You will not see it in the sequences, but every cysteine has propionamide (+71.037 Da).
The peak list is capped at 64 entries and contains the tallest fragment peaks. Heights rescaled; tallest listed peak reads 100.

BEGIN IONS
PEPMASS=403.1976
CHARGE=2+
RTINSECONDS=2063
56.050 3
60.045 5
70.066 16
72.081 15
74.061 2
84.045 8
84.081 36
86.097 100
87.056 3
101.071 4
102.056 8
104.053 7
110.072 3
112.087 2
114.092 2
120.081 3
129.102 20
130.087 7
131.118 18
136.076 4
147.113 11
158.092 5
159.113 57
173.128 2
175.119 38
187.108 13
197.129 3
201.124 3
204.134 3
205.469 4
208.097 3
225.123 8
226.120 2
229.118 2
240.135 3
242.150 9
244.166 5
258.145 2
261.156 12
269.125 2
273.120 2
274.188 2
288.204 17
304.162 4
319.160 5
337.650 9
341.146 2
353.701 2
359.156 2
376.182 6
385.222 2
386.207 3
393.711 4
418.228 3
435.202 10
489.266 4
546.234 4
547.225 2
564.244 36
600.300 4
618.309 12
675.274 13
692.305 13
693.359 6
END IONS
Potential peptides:
#1 LAGECGGK (near certain, 99%)
Formula: C32H56N10O12S; Calculated mass: 804.3800 Da; Share of listed intensity explained: 50%; Bond coverage: 6 of 7; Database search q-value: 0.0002; Protein match: Delta-1-pyrroline-5-carboxylate dehydrogenase, mitochondrial (ALDH4A1, P30038); Species: Homo sapiens; Precursor neutral mass: 804.381 Da
What each peak is: [(84.045, "imm(E-H2O)"), (84.081, "imm(K-NH3)"), (86.097, "imm(L/I)"), (102.056, "imm(E)"), (129.102, "y1-H2O"), (130.087, "y1-NH3"), (147.113, "y1"), (187.108, "y2-NH3"), (204.134, "y2"), (242.150, "b3"), (261.156, "y3"), (337.650, "y7-H2O^2+"), (435.202, "y4"), (546.234, "y5-H2O"), (564.244, "y5"), (675.274, "y7-NH3"), (692.305, "y7")]

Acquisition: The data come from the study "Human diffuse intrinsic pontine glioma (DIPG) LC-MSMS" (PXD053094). The origin of the sample is Homo sapiens. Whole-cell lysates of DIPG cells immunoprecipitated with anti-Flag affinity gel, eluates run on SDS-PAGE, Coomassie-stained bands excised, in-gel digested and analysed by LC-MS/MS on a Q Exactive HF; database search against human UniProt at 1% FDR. Recorded for this sample: material: anti-Flag immunoprecipitate from whole-cell lysate; extract: Flag affinity pull-down, SDS-PAGE gel bands. Digest: trypsin. Instrument: Q Exactive HF (fragmentation by HCD).